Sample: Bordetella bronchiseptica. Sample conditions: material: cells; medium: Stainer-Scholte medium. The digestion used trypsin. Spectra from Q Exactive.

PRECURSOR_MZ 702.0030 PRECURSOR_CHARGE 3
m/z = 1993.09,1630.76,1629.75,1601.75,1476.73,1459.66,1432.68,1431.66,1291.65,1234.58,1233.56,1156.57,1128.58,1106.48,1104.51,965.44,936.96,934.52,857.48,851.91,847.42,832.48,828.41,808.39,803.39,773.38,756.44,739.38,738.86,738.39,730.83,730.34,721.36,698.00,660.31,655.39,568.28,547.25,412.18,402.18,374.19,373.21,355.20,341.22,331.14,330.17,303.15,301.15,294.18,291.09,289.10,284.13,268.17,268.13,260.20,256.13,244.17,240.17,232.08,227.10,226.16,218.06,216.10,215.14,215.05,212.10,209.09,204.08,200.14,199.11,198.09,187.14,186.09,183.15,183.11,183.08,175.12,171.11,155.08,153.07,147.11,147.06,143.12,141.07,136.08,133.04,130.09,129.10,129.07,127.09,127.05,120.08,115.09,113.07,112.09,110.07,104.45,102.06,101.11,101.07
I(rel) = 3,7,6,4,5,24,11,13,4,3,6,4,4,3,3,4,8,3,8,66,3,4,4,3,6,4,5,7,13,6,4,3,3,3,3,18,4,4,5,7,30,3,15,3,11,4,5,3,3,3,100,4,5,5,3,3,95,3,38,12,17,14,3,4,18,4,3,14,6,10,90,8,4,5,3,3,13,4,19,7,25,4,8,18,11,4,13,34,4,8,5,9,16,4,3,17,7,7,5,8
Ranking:
- AC[+57.0215]GLPEGQGIRPGTYC[+71.0371]EPK | 90%
Elemental formula: C89H142N26O29S2
Calculated monoisotopic mass: 2102.9877 Da
Explained intensity: 52%
Bonds covered: 11 of 18
Protein match: Aconitate hydratase B (acnB, A0A0H3LKS2)
Species: Bordetella bronchiseptica
Interpreted peaks:
147.11  y1
244.17  y2
373.21  y3
547.25  y4
965.44  y8
1291.65  y11
1476.73  y13
738.86  y13^2+
803.39  y14^2+
851.91  y15^2+
936.96  y17^2+
232.08  b2
289.10  b3
402.18  b4
129.10  y1-18
130.09  y1-17
226.16  y2-18
355.20  y3-18
1104.51  y9-17
204.08  a2
374.19  a4
256.13  int. PGT
268.17  int. GLP
284.13  int. PEG
331.14  int. C[+57.0215]GL
412.18  int. PEGQ
101.07  imm. Q
101.11  imm. K
102.06  imm. E
112.09  imm. R-17
133.04  imm. C(cam)
136.08  imm. Y